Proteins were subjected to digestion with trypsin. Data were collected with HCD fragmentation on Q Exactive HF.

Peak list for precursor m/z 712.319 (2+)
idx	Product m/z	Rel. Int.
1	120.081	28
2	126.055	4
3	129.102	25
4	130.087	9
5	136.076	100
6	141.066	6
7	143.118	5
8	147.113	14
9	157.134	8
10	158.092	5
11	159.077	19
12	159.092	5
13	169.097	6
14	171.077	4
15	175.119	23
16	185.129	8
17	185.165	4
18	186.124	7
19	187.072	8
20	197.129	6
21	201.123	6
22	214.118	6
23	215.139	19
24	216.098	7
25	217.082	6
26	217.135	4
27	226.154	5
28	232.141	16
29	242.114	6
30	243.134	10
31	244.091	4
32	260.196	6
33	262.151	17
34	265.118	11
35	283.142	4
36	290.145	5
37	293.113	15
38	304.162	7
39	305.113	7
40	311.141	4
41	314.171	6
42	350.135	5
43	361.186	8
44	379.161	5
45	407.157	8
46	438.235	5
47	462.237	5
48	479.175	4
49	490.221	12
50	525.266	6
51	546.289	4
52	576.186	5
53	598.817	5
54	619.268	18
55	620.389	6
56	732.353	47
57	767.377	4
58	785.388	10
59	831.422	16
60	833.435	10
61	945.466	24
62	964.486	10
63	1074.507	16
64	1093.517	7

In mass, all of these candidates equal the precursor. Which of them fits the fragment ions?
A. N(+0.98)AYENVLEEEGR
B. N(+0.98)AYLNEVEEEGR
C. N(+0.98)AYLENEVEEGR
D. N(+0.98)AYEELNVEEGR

Pick A, N(+0.98)AYENVLEEEGR.

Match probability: 98%
Fragment matches: 136.076 immonium Y, 158.092 y1-NH3, 159.077 a2, 175.119 y1, 186.124 internal NV-CO, 187.072 b2, 214.118 internal NV, 215.139 internal LE-CO, 216.098 internal EN-CO, 232.141 y2, 243.134 internal LE, 244.091 internal EN, 265.118 internal YE-CO, 293.113 internal YE, 350.135 b3, 361.186 y3, 407.157 internal YEN, 479.175 b4, 490.221 y4, 619.268 y5, 732.353 y6, 831.422 y7, 945.466 y8, 1074.507 y9